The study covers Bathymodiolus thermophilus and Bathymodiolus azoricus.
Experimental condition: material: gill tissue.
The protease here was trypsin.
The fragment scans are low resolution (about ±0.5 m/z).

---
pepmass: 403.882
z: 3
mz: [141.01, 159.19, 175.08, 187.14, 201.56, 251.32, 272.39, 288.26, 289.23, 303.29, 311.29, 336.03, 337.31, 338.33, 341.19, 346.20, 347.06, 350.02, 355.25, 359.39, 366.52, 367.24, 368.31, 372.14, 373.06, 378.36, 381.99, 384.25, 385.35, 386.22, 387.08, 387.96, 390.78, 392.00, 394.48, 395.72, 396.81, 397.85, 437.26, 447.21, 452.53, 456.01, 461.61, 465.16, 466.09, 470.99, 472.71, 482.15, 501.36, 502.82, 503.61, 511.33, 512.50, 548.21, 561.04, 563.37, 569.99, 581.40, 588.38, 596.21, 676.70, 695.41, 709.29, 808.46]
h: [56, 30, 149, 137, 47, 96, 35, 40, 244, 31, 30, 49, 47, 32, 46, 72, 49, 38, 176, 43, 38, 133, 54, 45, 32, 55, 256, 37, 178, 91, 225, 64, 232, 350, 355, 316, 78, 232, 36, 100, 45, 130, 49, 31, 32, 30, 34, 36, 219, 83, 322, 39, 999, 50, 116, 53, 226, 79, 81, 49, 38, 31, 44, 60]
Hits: {"ADIHQGSVLNR": "99%"}
Modified residues: none | Molecular formula: C50H84N18O17 | Calculated monoisotopic mass: 1208.6262 Da | Cleavages seen: 9 of 10
Labelled peaks: 159.19 -> a2 | 175.08 -> y1 | 187.14 -> b2 | 251.32 -> y4^2 | 289.23 -> y2 | 355.25 -> b7^2 | 384.25 -> y3-H2O | 385.35 -> y3-NH3 | 387.08 -> y7^2 | 437.26 -> b4 | 456.01 -> y8^2 | 501.36 -> y4 | 512.50 -> y9^2 | 561.04 -> y10-H2O^2 | 569.99 -> y10^2 | 588.38 -> y5 | 709.29 -> b7 | 808.46 -> b8